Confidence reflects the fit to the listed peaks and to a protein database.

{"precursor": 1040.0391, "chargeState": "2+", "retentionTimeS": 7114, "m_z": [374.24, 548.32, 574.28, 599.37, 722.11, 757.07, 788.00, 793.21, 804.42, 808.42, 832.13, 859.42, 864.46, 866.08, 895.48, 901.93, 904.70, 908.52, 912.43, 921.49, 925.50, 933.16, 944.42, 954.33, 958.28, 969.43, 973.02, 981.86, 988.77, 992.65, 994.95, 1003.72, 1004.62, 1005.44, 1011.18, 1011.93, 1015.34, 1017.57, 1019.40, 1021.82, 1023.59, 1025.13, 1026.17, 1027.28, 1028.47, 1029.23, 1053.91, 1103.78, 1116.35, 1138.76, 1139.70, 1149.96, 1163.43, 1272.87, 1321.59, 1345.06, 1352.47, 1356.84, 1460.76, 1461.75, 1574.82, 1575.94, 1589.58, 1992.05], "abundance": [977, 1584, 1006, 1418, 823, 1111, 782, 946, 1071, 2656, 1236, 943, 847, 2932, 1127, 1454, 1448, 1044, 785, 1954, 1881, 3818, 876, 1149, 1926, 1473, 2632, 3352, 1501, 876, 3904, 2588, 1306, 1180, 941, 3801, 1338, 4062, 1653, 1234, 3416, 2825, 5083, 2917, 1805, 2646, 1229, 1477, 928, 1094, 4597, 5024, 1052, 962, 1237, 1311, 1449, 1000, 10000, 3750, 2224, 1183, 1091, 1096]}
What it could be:
1. EDFLNPDVLDIFISSVQK 0.90
Elemental formula: C95H147N21O31
Theoretical neutral mass: 2078.0572 Da
Error: +3.1 ppm
Explained intensity: 20%
Bonds covered: 6 of 17
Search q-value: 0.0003
Residues whose order the peaks leave open: E1-L4, P6-D10, F12-I13, V16-K18
Matched peaks: 374.24 = y3, 548.32 = y5, 808.42 = y7, 921.49 = y8, 1460.76 = y13, 1574.82 = y14, 788.00 = y14++, 912.43 = b8-H2O, 1461.75 = y13 iso1, 1575.94 = y14 iso1

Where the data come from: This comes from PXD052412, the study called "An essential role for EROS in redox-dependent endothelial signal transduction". Organism(s): Homo sapiens. Sample conditions: strain: HUVEC; material: cells. Proteolysis was carried out with trypsin. Precursors were fragmented using CID; instrument: LTQ Orbitrap Elite. Fragment tolerance: 0.5 m/z.